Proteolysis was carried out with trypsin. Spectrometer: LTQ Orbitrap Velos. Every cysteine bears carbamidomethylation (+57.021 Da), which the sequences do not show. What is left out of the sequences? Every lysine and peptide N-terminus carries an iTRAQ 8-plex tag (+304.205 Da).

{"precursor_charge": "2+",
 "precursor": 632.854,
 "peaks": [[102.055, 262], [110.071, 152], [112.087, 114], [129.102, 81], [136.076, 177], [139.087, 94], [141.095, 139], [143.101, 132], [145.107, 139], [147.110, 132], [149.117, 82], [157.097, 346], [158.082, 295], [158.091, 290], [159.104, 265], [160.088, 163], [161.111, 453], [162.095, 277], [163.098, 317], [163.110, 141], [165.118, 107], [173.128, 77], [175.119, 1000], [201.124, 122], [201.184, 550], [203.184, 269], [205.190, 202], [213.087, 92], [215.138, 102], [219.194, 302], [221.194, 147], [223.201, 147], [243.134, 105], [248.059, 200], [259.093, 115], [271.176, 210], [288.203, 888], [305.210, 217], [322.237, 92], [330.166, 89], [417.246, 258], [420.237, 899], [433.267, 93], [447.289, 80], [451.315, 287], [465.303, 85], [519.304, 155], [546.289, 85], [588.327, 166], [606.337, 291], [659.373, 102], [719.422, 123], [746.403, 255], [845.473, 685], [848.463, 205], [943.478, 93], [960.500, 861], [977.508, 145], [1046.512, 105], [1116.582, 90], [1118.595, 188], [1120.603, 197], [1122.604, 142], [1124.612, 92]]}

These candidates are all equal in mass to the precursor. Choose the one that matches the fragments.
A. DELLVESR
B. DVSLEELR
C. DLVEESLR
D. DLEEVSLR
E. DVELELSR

(B)

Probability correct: 99%
Matched peaks:
* 175.119 = y1 +R
* 288.203 = y2 +L
* 417.246 = y3 +E
* 546.289 = y4 +E
* 659.373 = y5 +L
* 746.403 = y6 +S
* 845.473 = y7 +V
* 420.237 = b1 +D
* 519.304 = b2 +V
* 606.337 = b3 +S
* 719.422 = b4 +L
* 848.463 = b5 +E
* 977.508 = b6 +E
* 158.091 = y1-NH3
* 271.176 = y2-NH3
* 588.327 = b3-H2O
* 330.166 = int. SLE
* 102.055 = E immonium
* 112.087 = R-NH3 immonium
* 305.210 = whole tag